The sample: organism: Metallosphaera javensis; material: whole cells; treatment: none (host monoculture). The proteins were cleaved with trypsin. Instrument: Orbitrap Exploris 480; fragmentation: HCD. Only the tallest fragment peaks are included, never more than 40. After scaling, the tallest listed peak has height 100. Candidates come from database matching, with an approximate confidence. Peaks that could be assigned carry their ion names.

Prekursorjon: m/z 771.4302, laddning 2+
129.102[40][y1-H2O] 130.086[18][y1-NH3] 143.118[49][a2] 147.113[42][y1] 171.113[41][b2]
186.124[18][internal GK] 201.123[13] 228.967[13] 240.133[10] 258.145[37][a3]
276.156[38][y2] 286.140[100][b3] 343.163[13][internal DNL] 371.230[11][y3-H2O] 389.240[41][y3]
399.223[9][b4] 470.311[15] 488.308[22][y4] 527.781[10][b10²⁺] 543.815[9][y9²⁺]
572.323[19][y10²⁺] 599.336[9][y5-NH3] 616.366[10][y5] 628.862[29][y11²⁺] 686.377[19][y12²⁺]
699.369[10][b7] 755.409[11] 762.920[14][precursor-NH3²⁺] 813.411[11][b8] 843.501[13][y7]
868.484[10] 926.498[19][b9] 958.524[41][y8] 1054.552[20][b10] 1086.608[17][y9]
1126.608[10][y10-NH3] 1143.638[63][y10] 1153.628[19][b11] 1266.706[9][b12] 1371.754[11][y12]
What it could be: {"GLDLGKDNLQVLEK": "very high, 99%"}
PTMs: none
Calculated monoisotopic mass: 1540.8461 Da
Precursor error: -0.1 ppm
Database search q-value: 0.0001
Precursor neutral mass: 1540.846 Da
Residues the ladder does not order: G1-L2